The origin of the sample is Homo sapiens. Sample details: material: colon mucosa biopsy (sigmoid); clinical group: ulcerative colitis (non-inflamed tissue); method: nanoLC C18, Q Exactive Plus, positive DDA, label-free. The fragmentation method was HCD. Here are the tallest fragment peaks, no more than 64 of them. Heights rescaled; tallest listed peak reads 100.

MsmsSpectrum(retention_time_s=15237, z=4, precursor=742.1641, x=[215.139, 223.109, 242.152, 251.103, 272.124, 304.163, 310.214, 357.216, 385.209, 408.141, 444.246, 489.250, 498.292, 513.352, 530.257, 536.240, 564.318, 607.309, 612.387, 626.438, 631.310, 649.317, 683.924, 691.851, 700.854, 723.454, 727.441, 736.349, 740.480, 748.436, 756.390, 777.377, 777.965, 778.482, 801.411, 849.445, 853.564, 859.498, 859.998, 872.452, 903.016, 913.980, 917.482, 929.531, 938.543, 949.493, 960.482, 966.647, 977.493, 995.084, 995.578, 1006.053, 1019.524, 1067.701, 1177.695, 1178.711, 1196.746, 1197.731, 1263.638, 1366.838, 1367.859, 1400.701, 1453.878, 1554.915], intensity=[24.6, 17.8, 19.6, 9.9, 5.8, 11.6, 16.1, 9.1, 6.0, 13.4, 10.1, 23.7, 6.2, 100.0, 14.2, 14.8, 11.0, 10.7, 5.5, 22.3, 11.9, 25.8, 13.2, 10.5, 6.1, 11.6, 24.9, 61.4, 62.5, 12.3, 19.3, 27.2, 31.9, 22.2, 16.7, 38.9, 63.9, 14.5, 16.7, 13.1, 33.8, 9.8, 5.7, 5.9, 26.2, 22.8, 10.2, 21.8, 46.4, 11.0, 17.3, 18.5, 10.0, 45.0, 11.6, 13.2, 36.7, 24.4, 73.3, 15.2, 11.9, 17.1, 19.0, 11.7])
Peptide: SIKDYELQLASYTSGLETLLNIPIKR
How sure: 99%
Molecular formula: C134H221N33O42 | Precursor mass error: +3.4 ppm | Matched intensity: 68% | Protein: Desmoplakin (DSP, P15924) | Location: 957-982 | Measured neutral mass: 2964.627 Da | Residues whose order the peaks leave open: S1-D4, G15-L16, P23-R26
Fragment assignments:
| m/z | ion |
|---|---|
| 215.139 | internal TL |
| 223.109 | internal SY-CO |
| 242.152 | internal LQ |
| 251.103 | internal SY |
| 304.163 | b5++ |
| 357.216 | internal IKD |
| 408.141 | internal DYE |
| 444.246 | b4+ |
| 489.250 | b8++ |
| 513.352 | y4+ |
| 536.240 | internal KDYE |
| 607.309 | b5+ |
| 626.438 | y5+ |
| 683.924 | y12++ |
| 723.454 | y6-NH3+ |
| 727.441 | y13++ |
| 736.349 | b6+ |
| 740.480 | y6+ |
| 777.965 | y14++ |
| 849.445 | b7+ |
| 853.564 | y7+ |
| 859.498 | y15++ |
| 859.998 | y15++ M+1 |
| 903.016 | y16++ |
| 929.531 | y17-H2O++ |
| 938.543 | y17++ |
| 960.482 | b8-NH3+ |
| 966.647 | y8+ |
| 977.493 | b8+ |
| 995.084 | y18++ |
| 995.578 | y18++ M+1 |
| 1067.701 | y9+ |
| 1178.711 | y10-H2O+ |
| 1196.746 | y10+ |
| 1366.838 | y12+ |
| 1453.878 | y13+ |
| 1554.915 | y14+ |